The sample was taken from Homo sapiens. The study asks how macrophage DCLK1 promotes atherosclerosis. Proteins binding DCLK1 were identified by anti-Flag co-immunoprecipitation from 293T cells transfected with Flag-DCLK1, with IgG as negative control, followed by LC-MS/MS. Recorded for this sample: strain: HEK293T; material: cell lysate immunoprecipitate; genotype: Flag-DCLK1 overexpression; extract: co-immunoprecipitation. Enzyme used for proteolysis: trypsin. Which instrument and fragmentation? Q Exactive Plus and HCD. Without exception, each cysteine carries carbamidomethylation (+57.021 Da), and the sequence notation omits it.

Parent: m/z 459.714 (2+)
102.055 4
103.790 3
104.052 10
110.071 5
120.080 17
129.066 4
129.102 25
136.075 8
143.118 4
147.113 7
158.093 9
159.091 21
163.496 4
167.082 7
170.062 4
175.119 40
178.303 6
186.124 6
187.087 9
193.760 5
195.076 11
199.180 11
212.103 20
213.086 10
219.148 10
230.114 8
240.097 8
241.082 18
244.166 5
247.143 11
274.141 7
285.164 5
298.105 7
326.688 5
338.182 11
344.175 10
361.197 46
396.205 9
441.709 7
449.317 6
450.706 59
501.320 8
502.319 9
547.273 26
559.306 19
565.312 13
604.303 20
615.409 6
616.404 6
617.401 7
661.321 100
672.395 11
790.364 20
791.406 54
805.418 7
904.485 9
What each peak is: 175.119 is y1 +R, 361.197 is y2 +W, 547.273 is y3 +W, 604.303 is y4 +G, 661.321 is y5 +G, 790.364 is y6 +E, 158.093 is y1-NH3, 344.175 is y2-NH3, 240.097 is b2-H2O, 241.082 is b2-NH3, 298.105 is b3-NH3, 230.114 is a2, 450.706 is p-H2O++, 102.055 is immonium E, 159.091 is immonium W
Peptide call: QEGGWWR
How sure: firm
PTMs: none
Formula: C42H55N13O11
From protein: 1-phosphatidylinositol 4,5-bisphosphate phosphodiesterase gamma-1 (PLCG1, P19174)
Precursor neutral mass: 917.413 Da
Order not shown by the fragments: none